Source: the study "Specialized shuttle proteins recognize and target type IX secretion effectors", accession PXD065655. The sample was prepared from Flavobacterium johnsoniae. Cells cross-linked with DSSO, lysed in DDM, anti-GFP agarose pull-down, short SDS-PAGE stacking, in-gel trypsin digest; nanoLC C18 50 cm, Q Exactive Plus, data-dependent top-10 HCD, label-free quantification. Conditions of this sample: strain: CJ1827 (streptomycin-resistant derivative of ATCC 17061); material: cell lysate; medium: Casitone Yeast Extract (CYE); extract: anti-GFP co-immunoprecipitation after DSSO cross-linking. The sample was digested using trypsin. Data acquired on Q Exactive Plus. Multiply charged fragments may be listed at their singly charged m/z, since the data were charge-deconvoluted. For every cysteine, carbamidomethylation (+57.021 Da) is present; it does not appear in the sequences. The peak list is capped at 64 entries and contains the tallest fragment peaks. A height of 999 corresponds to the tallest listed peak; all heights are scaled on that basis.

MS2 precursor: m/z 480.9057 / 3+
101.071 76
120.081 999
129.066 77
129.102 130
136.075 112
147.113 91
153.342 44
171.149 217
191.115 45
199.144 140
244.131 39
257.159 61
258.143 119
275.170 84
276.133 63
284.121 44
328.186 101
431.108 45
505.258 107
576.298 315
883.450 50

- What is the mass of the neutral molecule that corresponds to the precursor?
  1439.695 Da, which is the difference m/z − 1.00728 multiplied by 3.

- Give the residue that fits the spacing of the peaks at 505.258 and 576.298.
  A gap of 71.040 fits alanine (A), residue mass 71.037.

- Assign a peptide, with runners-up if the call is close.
  VVEFQDFATEQK
Reliability: high, 99%

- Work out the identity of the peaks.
  101.071 is imm(Q) | 120.081 is imm(F) | 129.102 is y1-H2O | 147.113 is y1 | 171.149 is a2 | 199.144 is b2 | 244.131 is y4-H2O++ | 257.159 is y2-H2O | 258.143 is y2-NH3 | 275.170 is y2 | 276.133 is int(FQ) | 328.186 is b3 | 505.258 is y4 | 576.298 is y5

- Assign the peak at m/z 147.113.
  m/z 147.113 is identified as y1, representing the last residue (K), charge 1+.